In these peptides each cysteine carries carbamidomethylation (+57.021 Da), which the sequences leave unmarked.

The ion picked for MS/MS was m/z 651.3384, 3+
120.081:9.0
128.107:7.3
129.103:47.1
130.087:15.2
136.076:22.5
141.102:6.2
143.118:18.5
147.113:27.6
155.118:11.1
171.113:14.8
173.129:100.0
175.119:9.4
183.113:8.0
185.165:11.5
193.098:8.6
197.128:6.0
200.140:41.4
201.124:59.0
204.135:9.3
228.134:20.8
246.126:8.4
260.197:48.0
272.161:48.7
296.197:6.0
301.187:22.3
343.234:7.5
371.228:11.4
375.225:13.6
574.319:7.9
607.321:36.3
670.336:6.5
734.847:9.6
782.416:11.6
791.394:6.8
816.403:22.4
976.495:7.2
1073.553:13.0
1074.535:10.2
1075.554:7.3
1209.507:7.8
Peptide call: TVAVLGYGSQGHAHAQN(deam)LK
Probability correct: 99%
Other contenders: -
PTMs: deamidation on N17; Formula: C85H134N26O27; Explained intensity: 62%
Fragment ions: 173.13 = a2, 201.12 = b2, 272.16 = b3, 260.20 = y2, 129.10 = y1-H2O, 147.11 = y1, 136.08 = Y immonium, 143.12 = internal VA-CO, 130.09 = y1-NH3, 171.11 = internal VA, 375.23 = y3, 782.42 = y7, 371.23 = b4, 734.85 = y14++, 183.11 = b2-H2O, 574.32 = y5, 343.23 = a4, 791.39 = y15++

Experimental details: Conditions of this sample: organism: Clostridium kluyveri-dominated enrichment culture; material: cell pellet; medium: mineral medium. Protein cleavage by trypsin. Fragmentation: HCD; instrument: Q Exactive.